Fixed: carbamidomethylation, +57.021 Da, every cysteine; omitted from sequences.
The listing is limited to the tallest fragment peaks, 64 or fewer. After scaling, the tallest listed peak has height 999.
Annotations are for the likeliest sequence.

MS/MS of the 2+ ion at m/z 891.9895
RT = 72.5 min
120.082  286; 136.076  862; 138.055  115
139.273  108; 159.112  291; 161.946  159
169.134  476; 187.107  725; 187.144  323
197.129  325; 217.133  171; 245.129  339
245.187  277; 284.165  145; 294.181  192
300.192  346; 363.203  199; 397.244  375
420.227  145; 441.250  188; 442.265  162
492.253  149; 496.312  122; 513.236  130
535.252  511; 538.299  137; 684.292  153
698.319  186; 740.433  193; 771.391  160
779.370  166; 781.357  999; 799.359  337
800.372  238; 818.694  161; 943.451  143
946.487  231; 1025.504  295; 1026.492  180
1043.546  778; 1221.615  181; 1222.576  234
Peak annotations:
- 120.082: imm(F)
- 136.076: imm(Y)
- 159.112: a2
- 187.107: b2
- 245.187: y2
- 294.181: int. PVP
- 300.192: b3
- 363.203: int. PPPA
- 397.244: b4
- 420.227: int. PPPAG
- 441.250: int. PVPF
- 496.312: b5
- 535.252: int. PPPAGD
- 538.299: int. PVPFP
- 740.433: b7
- 946.487: y9
- 1043.546: y10
Candidate sequences:
1. SVIPVPFPPPAGDYTIL, 90%
Modified residues: none | Chemical formula: C87H131N17O23 | Mass error: +2.3 ppm | Backbone bonds with an ion: 7 of 16 | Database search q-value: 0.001 | Protein: L-ascorbate oxidase homolog (OLEA9_A064167, A0A8S0QN07) | Position in protein: 145-161 | Measured neutral mass: 1781.964 Da | Termini: one end was not made by the enzyme

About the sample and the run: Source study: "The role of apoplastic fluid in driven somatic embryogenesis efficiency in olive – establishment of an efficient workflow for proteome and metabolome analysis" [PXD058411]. Species sampled: Olea europaea subsp. europaea. Conditioned medium centrifuged, filtered (0.45/0.22 µm), lyophilized, TCA/acetone precipitated (or loaded directly), S-Trap trypsin digestion, C18 StageTip cleanup; nanoLC on 50 cm C18, 90 min gradient, Orbitrap Exploris 240 positive DDA top20 HCD. Sample details: strain: cultivar Galega vulgar, embryogenic line; material: conditioned culture medium (secretome). The proteins had been digested by trypsin. These spectra were measured on Orbitrap Exploris 240.